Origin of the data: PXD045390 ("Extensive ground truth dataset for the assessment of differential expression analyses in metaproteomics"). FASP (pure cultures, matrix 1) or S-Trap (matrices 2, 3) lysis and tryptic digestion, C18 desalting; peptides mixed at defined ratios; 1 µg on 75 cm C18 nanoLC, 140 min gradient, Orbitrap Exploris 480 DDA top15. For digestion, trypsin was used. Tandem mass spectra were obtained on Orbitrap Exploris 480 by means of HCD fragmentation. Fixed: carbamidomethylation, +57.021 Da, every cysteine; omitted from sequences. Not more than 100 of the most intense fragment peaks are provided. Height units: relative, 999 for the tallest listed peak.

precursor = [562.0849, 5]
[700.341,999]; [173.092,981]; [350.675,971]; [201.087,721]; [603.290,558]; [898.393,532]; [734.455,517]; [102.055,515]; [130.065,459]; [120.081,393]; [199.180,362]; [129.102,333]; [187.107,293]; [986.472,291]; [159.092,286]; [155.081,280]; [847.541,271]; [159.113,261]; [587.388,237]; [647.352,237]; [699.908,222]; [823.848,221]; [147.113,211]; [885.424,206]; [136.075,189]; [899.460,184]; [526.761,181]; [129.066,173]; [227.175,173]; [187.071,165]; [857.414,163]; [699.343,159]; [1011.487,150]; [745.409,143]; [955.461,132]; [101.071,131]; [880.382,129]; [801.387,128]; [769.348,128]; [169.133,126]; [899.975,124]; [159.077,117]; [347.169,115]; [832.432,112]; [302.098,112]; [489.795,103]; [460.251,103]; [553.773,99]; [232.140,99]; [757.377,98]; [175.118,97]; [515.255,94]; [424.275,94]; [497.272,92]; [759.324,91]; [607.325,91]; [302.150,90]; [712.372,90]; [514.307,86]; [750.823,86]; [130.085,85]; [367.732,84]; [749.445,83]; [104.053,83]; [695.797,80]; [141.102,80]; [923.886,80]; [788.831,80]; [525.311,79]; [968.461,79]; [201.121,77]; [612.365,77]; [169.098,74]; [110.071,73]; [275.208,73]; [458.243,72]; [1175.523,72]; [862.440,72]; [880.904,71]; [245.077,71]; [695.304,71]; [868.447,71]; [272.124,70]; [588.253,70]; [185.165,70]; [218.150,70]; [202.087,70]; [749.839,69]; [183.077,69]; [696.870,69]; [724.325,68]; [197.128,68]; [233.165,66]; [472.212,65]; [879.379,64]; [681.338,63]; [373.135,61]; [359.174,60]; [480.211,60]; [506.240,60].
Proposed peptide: AEAGEDVLSHPHSEEEEILFAQIKK
Estimated confidence: 90%
Chemical formula: C123H192N32O43
Precursor error: +2.1 ppm
Explained intensity: 30%
Cleavages seen: 9 of 24
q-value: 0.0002
Measured neutral mass: 2805.388 Da
Assigned peaks:
y1 147.113
y2 275.208
y5 587.388
y6 734.455
y6 2+ 367.732
y7 847.541
y7 2+ 424.275
y18 3+ 712.372
b2 201.087
b3 272.124
b17 2+ 923.886
y1-H2O 129.102
y1-NH3 130.085
b2-H2O 183.077
a2 173.092
int(GED) 302.098
int(FAQ) 347.169
int(AGED) 373.135
Imm-Q 101.071
Imm-E 102.055
Imm-H 110.071
Imm-F 120.081
Likely co-fragmented peptide: KAEWPSWTPPAEMR [z=3] - y1 175.118, y4 506.240, y5 603.290, b6 699.343, y6 700.341, y7 801.387, b7 885.424, b8 986.472